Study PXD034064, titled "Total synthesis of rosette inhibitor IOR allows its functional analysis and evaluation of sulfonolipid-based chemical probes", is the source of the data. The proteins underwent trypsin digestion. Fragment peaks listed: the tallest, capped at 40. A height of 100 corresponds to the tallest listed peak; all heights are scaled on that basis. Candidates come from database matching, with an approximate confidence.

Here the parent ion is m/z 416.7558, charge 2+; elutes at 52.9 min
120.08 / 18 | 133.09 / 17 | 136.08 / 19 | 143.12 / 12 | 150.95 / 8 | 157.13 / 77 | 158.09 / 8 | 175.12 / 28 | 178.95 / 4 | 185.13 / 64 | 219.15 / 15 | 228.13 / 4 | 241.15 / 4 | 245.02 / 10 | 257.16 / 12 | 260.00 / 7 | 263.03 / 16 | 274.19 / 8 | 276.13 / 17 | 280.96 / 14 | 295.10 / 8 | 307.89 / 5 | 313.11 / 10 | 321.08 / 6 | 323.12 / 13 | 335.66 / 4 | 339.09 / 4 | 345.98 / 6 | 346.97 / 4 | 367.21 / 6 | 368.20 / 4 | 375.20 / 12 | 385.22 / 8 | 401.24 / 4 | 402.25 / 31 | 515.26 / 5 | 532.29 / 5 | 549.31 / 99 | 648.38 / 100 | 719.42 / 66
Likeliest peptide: LAVFQVR 0.99
Modified residues: none; Molecular formula: C39H65N11O9; Backbone bonds with an ion: 6 of 6; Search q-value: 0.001; Protein: Dynein (PTSG_09935, F2UNK1); Species: Salpingoeca rosetta; Order not shown by the fragments: none
Fragment annotation:
- 120.08: immonium F
- 157.13: a2
- 158.09: y1-NH3
- 175.12: y1
- 185.13: b2
- 228.13: internal-QV
- 257.16: y2-NH3
- 274.19: y2
- 276.13: internal-FQ
- 375.20: internal-VFQ
- 385.22: y3-NH3
- 402.25: y3
- 532.29: y4-NH3
- 549.31: y4
- 648.38: y5
- 719.42: y6